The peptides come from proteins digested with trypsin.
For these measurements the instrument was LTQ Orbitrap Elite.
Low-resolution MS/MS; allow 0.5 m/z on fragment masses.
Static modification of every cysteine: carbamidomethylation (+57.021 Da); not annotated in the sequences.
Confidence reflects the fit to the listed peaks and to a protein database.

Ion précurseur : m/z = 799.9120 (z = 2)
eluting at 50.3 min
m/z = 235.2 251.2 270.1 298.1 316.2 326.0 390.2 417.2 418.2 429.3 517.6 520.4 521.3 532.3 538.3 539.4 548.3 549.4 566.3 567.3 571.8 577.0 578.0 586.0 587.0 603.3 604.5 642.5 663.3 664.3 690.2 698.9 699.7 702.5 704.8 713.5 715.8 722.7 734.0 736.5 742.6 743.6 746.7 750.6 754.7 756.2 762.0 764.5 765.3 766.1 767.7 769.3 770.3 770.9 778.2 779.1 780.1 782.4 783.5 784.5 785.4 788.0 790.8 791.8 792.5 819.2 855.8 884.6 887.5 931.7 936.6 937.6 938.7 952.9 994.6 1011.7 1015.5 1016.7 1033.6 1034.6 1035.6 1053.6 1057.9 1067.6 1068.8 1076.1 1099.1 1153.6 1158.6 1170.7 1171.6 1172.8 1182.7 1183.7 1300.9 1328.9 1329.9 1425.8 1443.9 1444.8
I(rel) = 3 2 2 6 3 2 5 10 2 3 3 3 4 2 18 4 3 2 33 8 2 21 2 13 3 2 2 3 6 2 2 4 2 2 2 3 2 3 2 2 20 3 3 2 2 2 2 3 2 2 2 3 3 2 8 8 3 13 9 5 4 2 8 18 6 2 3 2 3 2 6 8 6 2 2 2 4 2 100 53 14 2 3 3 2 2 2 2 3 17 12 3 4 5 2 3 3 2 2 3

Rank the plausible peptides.
DSLLHPSFVADLER, 99%

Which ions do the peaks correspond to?
417.2: y3 +LER | 532.3: y4 +D | 603.3: y5 +A | 702.5: y6 +V | 936.6: y8 +SF | 1033.6: y9 +P | 1170.7: y10 +H | 586.0: y10²⁺ | 642.5: y11²⁺ +L | 698.9: y12²⁺ +L | 742.6: y13²⁺ +S | 316.2: b3 +DSL | 429.3: b4 +L | 566.3: b5 +H | 663.3: b6 +P | 1067.6: b10 | 1182.7: b11 +D | 1015.5: y9-H2O | 577.0: y10-H2O²⁺ | 298.1: b3-H2O | 548.3: b5-H2O | 538.3: a5 | 790.8: precursor-H2O²⁺ | 791.8: precursor-NH3²⁺ | 418.2: y3 isotope | 567.3: b5 isotope | 664.3: b6 isotope | 1016.7: y9-H2O isotope | 1034.6: y9 isotope | 1171.6: y10 isotope

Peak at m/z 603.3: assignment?
m/z 603.3 = y5; the last 5 residues (ADLER), charge 1+.

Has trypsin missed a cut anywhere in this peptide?
No missed sites.

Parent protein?
Uncharacterized protein (Tb04.2L9.800, Q581S8), residues 267 to 280.